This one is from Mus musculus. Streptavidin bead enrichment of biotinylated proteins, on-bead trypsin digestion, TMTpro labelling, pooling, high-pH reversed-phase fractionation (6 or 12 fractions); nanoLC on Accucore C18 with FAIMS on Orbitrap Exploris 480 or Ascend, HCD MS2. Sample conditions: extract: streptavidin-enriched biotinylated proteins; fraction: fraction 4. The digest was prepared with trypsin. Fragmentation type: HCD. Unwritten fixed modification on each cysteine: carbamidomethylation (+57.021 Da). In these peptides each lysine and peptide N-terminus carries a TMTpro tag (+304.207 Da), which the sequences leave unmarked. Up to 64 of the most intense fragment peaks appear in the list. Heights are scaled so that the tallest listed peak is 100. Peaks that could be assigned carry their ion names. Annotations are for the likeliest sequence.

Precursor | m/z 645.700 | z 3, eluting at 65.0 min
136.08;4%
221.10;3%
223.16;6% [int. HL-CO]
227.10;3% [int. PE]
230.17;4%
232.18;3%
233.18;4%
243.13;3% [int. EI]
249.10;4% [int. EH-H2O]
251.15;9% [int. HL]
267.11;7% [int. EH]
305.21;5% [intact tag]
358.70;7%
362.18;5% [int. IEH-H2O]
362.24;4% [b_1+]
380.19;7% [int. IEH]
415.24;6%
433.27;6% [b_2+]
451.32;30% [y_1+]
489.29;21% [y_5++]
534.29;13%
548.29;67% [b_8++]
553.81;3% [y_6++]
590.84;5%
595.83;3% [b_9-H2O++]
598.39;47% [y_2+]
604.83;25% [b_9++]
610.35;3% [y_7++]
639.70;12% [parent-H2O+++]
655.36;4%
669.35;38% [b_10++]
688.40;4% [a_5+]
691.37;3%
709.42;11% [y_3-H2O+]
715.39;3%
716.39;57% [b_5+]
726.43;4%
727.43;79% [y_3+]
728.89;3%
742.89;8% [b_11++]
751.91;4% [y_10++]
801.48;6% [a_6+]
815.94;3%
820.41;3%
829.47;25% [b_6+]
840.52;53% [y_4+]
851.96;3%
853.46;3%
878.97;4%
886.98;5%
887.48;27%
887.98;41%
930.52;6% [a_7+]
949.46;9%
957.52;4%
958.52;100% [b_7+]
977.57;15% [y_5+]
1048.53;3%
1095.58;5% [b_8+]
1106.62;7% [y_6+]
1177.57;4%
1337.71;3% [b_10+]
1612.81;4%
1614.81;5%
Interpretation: GAGPEIEHLEFK
Probability: 99%
Other possibilities: -
Elemental formula: C76[13C]14H141N17[15N]4O25; Intensity explained: 79%; Bond coverage: 9 of 11; Organism: Mus musculus; Neutral mass: 1934.078 Da